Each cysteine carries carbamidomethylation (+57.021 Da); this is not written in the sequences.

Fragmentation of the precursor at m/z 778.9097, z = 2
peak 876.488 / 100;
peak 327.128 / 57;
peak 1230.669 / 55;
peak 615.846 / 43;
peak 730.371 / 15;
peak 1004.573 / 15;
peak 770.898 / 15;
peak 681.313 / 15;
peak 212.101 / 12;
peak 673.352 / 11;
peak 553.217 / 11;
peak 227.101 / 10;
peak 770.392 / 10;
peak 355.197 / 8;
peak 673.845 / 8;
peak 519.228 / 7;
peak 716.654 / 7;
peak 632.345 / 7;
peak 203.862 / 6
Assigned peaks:
ion	m/z
y8	876.488
y9 +K	1004.573
y11 +PE	1230.669
y11^2	615.846
y12^2 +D	673.352
y13^2 +N	730.371
b2 +PN	212.101
b3 +D	327.128
b5 +PE	553.217
b6 +K	681.313
p-NH3^2	770.392
PE internal	227.101
PEK internal	355.197
p-NH3^2+i	770.898
ID: PNDPEKPFVTSGIR
Confidence: 0.90
Modified residues: none; Explained intensity: 91%; Backbone bonds with an ion: 5 of 13; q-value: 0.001; Precursor neutral mass: 1555.805 Da; Residues whose order the peaks leave open: P4-E5, P7-R14

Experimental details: Digestion: trypsin. Which instrument and fragmentation? Orbitrap Exploris 480 and HCD.